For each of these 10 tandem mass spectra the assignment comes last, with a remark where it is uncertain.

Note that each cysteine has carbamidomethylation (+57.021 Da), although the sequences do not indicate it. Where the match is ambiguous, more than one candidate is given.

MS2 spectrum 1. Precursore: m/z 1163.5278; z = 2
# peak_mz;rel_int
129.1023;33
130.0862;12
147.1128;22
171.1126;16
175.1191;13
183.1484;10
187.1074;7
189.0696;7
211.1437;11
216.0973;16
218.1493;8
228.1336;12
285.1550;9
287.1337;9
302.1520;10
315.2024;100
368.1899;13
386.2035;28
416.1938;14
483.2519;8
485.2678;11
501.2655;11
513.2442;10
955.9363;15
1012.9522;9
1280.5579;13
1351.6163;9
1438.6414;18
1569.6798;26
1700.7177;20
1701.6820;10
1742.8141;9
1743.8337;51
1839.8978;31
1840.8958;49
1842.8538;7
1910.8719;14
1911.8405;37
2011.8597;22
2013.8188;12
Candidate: MGINPIMMSAGELESGNAGEPAK, carrying a sodium ion in place of a proton (+21.982 Da) at an undetermined site
ID confidence: high
Ions assigned:
315.2024,y3
129.1023,y1-H2O
1569.6798,y16
2011.8597,b20
147.1128,y1
1700.7177,y17
1438.6414,y15
171.1126,internal-GI
216.0973,internal-SAG
955.9363,y19++
1910.8719,y19
416.1938,b4
1280.5579,y13
130.0862,y1-NH3
228.1336,internal-IN
501.2655,y5
211.1437,internal-PI
183.1484,internal-PI-CO
513.2442,b5
302.1520,b3
285.1550,internal-GIN
1351.6163,y14
1012.9522,y20++
483.2519,y5-H2O
218.1493,y2
189.0696,b2

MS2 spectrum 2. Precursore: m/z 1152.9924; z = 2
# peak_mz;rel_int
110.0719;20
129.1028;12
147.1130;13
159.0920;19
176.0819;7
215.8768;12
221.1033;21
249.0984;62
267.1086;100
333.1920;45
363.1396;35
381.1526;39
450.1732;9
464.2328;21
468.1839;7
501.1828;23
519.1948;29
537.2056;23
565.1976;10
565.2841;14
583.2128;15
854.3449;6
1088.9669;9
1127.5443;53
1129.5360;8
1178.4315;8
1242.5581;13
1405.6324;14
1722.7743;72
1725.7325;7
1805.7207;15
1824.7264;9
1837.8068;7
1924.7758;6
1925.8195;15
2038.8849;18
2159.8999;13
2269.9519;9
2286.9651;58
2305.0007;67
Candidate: EHNSS(fo)PGYYDGRYWTMWK
ID confidence: high
Bond coverage: 10 of 17
Ions assigned:
267.1086,b2
1722.7743,y13
249.0984,b2-H2O
1127.5443,y8
333.1920,y2
381.1526,b3
363.1396,b3-H2O
464.2328,y3
110.0719,H immonium
159.0920,W immonium
2038.8849,y16
583.2128,b5
565.2841,y4
1405.6324,y10
147.1130,y1
129.1028,y1-H2O
565.1976,b5-H2O
450.1732,b4-H2O
1824.7264,b15-NH3
1178.4315,b10
1837.8068,y14
468.1839,b4

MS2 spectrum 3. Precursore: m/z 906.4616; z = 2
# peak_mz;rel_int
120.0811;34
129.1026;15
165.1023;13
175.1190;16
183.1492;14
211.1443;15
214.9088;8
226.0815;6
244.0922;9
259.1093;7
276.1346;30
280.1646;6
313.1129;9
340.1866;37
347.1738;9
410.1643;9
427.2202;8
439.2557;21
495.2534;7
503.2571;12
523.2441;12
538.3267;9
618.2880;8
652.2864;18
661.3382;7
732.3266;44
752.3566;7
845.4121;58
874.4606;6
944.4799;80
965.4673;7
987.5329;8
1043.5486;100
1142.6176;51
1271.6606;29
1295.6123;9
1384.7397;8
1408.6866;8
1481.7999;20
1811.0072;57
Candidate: ENSPLEVVVINDS(fo)GGVR
ID confidence: high
Bond coverage: 12 of 16; Protein match: Glyceraldehyde-3-phosphate dehydrogenase (LOC100829538, A0A0Q3LKL4); Location: 103-119
Ions assigned:
1043.5486,y10
944.4799,y9
845.4121,y8
1142.6176,y11
732.3266,y7
340.1866,internal-PLE
1271.6606,y12
439.2557,internal-PLEV
1481.7999,y14
175.1190,y1
211.1443,internal-PL
183.1492,internal-PL-CO
503.2571,y5
538.3267,internal-PLEVV
313.1129,b3-H2O
244.0922,b2
410.1643,b4-H2O
427.2202,internal-SPLE
618.2880,y6
1384.7397,y13
226.0815,b2-H2O

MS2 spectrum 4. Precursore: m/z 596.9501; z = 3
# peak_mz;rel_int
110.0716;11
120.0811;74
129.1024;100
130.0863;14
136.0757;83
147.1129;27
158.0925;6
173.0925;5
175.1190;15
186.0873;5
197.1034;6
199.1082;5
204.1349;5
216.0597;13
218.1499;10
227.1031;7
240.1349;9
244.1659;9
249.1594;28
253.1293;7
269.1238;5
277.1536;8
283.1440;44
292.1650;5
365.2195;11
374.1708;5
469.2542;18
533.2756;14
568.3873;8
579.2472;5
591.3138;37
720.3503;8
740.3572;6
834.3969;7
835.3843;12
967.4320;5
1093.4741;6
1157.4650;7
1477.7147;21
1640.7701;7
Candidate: FYKEEEKN(deam)EPEFAK
ID confidence: moderate
Ions assigned:
129.1024,y1-H2O
136.0757,Y immonium
120.0811,F immonium
283.1440,a2
591.3138,y5
147.1129,y1
130.0863,y1-NH3
835.3843,y7
365.2195,y3
218.1499,y2
720.3503,y6
227.1031,internal-EP
199.1082,internal-EP-CO
292.1650,internal-YK
374.1708,internal-PEF

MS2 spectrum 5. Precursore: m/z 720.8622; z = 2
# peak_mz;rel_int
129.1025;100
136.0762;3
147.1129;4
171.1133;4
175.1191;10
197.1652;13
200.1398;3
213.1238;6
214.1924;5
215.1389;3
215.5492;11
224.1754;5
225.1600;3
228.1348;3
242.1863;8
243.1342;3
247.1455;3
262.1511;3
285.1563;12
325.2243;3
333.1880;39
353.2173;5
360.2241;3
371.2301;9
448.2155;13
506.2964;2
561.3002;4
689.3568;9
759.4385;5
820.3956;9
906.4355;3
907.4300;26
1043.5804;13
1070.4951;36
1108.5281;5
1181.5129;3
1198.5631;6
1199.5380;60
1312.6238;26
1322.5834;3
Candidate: KIEYSMQLN(deam)ASR
ID confidence: very high
Bond coverage: 11 of 11
Ions assigned:
1199.5380,y10
333.1880,y3
1070.4951,y9
1312.6238,y11
907.4300,y8
448.2155,y4
175.1191,y1
371.2301,b3
820.3956,y7
689.3568,y6
242.1863,b2
224.1754,b2-H2O
353.2173,b3-H2O
1108.5281,b9
214.1924,a2
561.3002,y5
243.1342,internal-IE
262.1511,y2
225.1600,b2-NH3
215.1389,internal-IE-CO
136.0762,Y immonium

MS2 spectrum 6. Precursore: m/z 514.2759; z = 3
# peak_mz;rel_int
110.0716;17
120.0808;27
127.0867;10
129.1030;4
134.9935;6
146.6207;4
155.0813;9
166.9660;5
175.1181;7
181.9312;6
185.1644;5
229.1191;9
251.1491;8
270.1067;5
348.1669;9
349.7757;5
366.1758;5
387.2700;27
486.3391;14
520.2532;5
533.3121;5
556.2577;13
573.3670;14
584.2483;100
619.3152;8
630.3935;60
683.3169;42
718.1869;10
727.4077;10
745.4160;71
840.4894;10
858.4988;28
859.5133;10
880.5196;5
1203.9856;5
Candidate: HLDM(ox)AVLDGSVVRL
ID confidence: very high
Bond coverage: 9 of 13; Protein match: Uncharacterized protein (LOC100827723, I1IQE0); Location: 181-194
Ions assigned:
584.2483,b5
745.4160,y7
630.3935,y6
683.3169,b6
858.4988,y8
387.2700,y3
110.0716,H immonium
486.3391,y4
573.3670,y5
840.4894,y8-H2O
727.4077,y7-H2O
348.1669,b3-H2O
229.1191,internal-LD
251.1491,b2
619.3152,b6-CH4SO
520.2532,b5-CH4SO
366.1758,b3

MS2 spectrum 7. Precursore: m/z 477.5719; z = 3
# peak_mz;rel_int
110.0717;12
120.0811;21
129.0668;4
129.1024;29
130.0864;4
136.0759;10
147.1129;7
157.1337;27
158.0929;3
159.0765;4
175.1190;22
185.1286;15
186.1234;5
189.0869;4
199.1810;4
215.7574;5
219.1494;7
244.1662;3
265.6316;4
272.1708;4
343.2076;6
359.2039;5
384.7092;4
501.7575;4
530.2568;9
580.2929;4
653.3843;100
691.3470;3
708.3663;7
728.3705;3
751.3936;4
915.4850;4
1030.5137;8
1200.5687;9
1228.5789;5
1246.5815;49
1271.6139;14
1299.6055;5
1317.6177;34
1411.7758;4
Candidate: IAS(fo)ESFDGPRPAR
ID confidence: moderate
Alternatives: IASES(fo)FDGPRPAR, very low
Protein match: Uncharacterized protein (LOC100827723, I1IQE0); Location: 71-83
Ions assigned, assuming the first:
653.3843,y6
1246.5815,y11
1317.6177,y12
157.1337,a2
175.1190,y1
120.0811,F immonium
185.1286,b2
343.2076,y3
1228.5789,y11-H2O
1299.6055,y12-H2O
384.7092,y7++
915.4850,y8
501.7575,y9++
158.0929,y1-NH3

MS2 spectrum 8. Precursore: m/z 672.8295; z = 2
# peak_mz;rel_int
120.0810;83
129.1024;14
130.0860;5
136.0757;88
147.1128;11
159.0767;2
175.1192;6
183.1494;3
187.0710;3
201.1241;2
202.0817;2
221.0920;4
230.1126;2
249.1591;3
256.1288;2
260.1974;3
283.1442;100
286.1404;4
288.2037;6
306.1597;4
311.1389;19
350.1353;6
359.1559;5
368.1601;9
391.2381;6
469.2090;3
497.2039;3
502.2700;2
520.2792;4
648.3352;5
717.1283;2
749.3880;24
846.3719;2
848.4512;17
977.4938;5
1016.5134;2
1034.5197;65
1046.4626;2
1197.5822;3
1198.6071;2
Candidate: FYGEVTQQ(deam)MLK
ID confidence: high
Bond coverage: 10 of 10; Protein match: Phosphoribulokinase (LOC100837995, I1ICV8); Location: 351-361
Ions assigned:
283.1442,a2
136.0757,Y immonium
120.0810,F immonium
1034.5197,y9
749.3880,y6
311.1389,b2
848.4512,y7
129.1024,y1-H2O
147.1128,y1
368.1601,b3
391.2381,y3
350.1353,internal-YGE
648.3352,y5
130.0860,y1-NH3
359.1559,internal-TQQ(deam)
977.4938,y8
286.1404,internal-GEV
520.2792,y4
221.0920,internal-YG
187.0710,internal-GE
1197.5822,y10
497.2039,b4
469.2090,a4
260.1974,y2
201.1241,internal-VT
230.1126,internal-TQ
159.0767,internal-GE-CO
1016.5134,y9-H2O
502.2700,y4-H2O

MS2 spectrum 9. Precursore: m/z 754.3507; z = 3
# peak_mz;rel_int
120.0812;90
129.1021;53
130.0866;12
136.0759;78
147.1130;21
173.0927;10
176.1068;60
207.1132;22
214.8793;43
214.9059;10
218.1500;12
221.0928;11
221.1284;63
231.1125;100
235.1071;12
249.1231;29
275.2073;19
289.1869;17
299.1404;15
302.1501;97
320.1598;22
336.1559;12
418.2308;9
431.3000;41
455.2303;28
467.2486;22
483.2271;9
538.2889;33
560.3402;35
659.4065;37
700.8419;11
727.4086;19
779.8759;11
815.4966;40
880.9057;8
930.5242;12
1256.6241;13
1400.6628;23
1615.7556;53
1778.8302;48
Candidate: FTAYYGGTGSD(-h2o)GGDDGVVEGVKK
ID confidence: low
Alternatives: FTAYYGGTGSDGGD(-h2o)DGVVEGVKK, low; FTAYYGGTGS(-h2o)DGGDDGVVEGVKK, very low
Protein match: Uncharacterized protein (LOC100827723, I1IQE0); Location: 101-123
Ions assigned, assuming the first:
231.1125,b2-H2O
302.1501,b3-H2O
120.0812,F immonium
136.0759,Y immonium
221.1284,a2
129.1021,y1-H2O
1615.7556,y18
1778.8302,y19
431.3000,y4
815.4966,y8
659.4065,y6
560.3402,y5
249.1231,b2
455.2303,a4
1400.6628,y15
320.1598,b3
207.1132,internal-AY-CO
147.1130,y1
275.2073,y2
1256.6241,y13
336.1559,internal-TAY
930.5242,y9
130.0866,y1-NH3
235.1071,internal-AY
700.8419,y15++
779.8759,y17++
221.0928,internal-YG
173.0927,internal-TA
483.2271,b4
880.9057,y19-H2O++

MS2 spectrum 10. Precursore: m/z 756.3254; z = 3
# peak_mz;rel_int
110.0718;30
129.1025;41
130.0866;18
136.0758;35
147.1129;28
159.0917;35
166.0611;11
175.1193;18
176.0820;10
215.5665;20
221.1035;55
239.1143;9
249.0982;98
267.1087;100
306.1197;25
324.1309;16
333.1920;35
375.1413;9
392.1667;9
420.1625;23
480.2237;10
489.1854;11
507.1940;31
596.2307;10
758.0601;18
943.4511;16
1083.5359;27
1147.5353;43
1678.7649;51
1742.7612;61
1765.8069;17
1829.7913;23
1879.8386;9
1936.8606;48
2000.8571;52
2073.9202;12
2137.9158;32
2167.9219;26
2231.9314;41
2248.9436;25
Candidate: EHGNSPGYYDGRYW(kyn)TM(ox)WK
ID confidence: moderate
Ions assigned:
267.1087,b2
249.0982,b2-H2O
1742.7612,y13
2000.8571,y16
1678.7649,y13-CH4SO
1936.8606,y16-CH4SO
1147.5353,y8
129.1025,y1-H2O
159.0917,W immonium
333.1920,y2
136.0758,Y immonium
2137.9158,y17
507.1940,b5-H2O
110.0718,H immonium
147.1129,y1
1083.5359,y8-CH4SO
306.1197,b3-H2O
1829.7913,y14
420.1625,b4-H2O
130.0866,y1-NH3
1765.8069,y14-CH4SO
324.1309,b3
2073.9202,y17-CH4SO
596.2307,internal-PGYYD
480.2237,y3
239.1143,a2
1879.8386,y15-CH4SO

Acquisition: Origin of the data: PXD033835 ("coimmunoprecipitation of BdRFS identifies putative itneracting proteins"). organism=Brachypodium distachyon. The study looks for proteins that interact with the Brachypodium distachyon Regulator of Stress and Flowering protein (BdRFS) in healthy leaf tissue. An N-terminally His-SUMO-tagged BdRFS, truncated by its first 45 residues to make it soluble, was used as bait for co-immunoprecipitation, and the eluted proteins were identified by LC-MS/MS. Protein digestion was performed with trypsin. The spectra were recorded on Q Exactive HF. Note that fragments of known charge are reported as if singly charged.